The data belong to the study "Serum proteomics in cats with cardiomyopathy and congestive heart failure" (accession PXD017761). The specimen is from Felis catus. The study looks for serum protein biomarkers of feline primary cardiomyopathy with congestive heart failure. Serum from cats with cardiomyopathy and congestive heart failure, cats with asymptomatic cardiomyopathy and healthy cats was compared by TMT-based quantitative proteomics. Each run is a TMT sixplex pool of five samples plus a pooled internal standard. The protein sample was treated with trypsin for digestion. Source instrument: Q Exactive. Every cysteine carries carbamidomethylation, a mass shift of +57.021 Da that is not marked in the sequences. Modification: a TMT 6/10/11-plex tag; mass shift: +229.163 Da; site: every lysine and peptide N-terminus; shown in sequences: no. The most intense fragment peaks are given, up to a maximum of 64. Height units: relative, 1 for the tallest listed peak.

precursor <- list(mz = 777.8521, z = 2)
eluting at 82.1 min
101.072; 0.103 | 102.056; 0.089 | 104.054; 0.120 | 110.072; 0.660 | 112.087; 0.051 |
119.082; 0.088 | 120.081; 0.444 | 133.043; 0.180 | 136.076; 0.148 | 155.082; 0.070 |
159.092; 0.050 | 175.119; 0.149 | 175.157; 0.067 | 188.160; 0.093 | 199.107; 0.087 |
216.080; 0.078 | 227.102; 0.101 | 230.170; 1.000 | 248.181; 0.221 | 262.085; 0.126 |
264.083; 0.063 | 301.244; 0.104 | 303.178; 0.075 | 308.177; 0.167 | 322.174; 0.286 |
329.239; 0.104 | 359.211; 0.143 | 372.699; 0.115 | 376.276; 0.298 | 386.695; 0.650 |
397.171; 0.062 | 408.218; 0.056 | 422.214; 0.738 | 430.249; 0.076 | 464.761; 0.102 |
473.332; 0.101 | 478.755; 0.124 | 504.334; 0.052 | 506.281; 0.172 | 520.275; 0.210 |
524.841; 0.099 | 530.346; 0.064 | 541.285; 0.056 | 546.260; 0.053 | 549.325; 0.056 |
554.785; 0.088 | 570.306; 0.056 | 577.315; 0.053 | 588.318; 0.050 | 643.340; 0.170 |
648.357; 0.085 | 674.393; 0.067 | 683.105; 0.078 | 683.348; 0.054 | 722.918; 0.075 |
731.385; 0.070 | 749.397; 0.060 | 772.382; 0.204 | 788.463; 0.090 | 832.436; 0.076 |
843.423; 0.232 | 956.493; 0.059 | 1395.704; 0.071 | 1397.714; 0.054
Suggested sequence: EFHEAITCMGM 98%
Chemical formula: C63[13C]4H104N15[15N]O20S3
Calculated monoisotopic mass: 1553.6879 Da
Bond coverage: 6 of 10
Precursor neutral mass: 1553.690 Da
Peptide ends: one end was not made by the enzyme
Order not fixed by the main ion series: T7-M11
Fragment ions: 359.211 = b1; 506.281 = b2; 643.340 = b3; 772.382 = b4; 843.423 = b5; 422.214 = b5(2+); 956.493 = b6; 478.755 = b6(2+); 520.275 = b7-18(2+); 102.056 = E immonium; 104.054 = M immonium; 110.072 = H immonium; 120.081 = F immonium; 133.043 = C(cam) immonium; 230.170 = intact tag